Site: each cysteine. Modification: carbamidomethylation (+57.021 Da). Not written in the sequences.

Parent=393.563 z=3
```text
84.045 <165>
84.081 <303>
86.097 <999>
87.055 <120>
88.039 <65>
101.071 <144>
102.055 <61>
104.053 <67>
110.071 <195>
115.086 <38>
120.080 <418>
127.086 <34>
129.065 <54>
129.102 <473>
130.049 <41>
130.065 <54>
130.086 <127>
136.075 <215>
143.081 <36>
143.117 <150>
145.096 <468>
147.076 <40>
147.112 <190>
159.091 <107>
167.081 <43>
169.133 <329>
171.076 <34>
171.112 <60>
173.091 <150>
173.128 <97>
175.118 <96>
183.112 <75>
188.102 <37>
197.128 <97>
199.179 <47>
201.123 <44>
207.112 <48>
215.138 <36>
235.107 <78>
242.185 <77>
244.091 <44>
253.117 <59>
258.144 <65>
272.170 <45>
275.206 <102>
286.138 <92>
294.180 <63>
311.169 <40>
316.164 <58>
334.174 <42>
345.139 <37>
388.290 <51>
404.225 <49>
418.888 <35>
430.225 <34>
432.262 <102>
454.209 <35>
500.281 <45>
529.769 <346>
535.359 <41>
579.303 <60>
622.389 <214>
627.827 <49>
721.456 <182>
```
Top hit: TADGIVSFLKK
ID confidence: almost certain
Modifications: none; Calculated monoisotopic mass: 1177.6707 Da; Source protein: Protein disulfide-isomerase (PDIA3, A0A671XUZ4); Observed mass: 1177.667 Da; Residues whose order the peaks leave open: T1-A2, D3-G4
Marked peaks:
imm K-NH3 84.081
imm L/I 86.097
imm D 88.039
imm F 120.080
y1-H2O+ 129.102
y1-NH3+ 130.086
a2+ 145.096
y1+ 147.112
b2+ 173.091
internal-ADG 244.091
y2+ 275.206
internal-DGI 286.138
internal-VSF-H2O 316.164
internal-VSF 334.174
b4+ 345.139
y3+ 388.290
y4+ 535.359
y5+ 622.389
y6+ 721.456

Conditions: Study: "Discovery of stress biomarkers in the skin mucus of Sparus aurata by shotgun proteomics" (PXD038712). This sample is of Sparus aurata origin. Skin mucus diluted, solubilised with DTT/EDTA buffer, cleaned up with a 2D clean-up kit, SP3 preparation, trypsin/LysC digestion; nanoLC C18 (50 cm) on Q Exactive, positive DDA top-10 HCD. Sample details: material: skin mucus; treatment: hypoxia. The sample was digested using trypsin. MS/MS acquired on Q Exactive.